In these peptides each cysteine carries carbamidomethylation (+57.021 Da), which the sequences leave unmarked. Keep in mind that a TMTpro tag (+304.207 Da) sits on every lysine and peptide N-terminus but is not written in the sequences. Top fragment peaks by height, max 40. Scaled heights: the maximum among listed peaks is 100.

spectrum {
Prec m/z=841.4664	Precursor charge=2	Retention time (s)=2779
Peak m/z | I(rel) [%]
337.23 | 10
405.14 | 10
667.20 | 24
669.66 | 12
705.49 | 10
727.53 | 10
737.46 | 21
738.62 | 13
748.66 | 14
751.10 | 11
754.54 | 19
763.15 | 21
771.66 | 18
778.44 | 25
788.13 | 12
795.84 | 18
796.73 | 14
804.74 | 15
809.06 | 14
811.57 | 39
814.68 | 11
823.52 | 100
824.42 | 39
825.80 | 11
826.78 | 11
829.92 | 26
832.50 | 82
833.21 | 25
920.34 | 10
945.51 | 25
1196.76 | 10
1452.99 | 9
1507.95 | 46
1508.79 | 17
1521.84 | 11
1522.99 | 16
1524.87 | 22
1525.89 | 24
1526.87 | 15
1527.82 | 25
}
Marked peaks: 945.51 (y8), 737.46 (b1 +K), 1507.95 (b8), 754.54 (b8^2), 832.50 (precursor-H2O^2), 1508.79 (b8 13C)
Match: KSCHTAVDR
Confidence in the match: 85%
Modifications: only the fixed ones

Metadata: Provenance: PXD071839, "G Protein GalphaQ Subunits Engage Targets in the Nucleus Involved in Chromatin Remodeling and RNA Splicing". This one is from Homo sapiens. Sample details: strain: HEK293A; material: cells; extract: streptavidin pulldown of biotinylated proteins; multiplexed conditions: Galphaq(Q209L)-TurboID, Galphaq(wild type)-TurboID, TurboID-CaaX control. Proteolysis: trypsin. Acquired on Orbitrap Fusion with CID. Fragment m/z values are accurate only to about 0.5.